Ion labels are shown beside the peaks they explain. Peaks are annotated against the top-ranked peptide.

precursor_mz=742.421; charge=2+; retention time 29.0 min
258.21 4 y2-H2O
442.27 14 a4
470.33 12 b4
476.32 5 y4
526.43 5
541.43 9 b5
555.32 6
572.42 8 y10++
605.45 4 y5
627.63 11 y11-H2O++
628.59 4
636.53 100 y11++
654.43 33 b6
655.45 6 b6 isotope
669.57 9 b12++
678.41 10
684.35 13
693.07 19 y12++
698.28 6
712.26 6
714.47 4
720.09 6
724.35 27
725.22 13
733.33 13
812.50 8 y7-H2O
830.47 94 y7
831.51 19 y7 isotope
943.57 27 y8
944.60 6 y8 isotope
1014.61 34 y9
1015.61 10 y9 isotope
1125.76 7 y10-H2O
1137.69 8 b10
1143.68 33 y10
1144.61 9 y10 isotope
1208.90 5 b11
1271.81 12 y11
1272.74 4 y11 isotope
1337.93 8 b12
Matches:
  VIKEALPKEEAEK, 99%
PTMs: none
Elemental formula: C66H114N16O22
Calculated mass: 1482.8294 Da
Share of listed intensity explained: 82%
Bond coverage: 11 of 12
Measured neutral mass: 1482.827 Da

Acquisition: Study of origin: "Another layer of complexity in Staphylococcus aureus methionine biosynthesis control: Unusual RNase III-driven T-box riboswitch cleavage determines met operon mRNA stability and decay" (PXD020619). Sample from Staphylococcus aureus subsp. aureus str. Newman. The proteins underwent trypsin digestion. These are CID spectra. Fragments were measured at unit resolution, so match them within 0.5 m/z.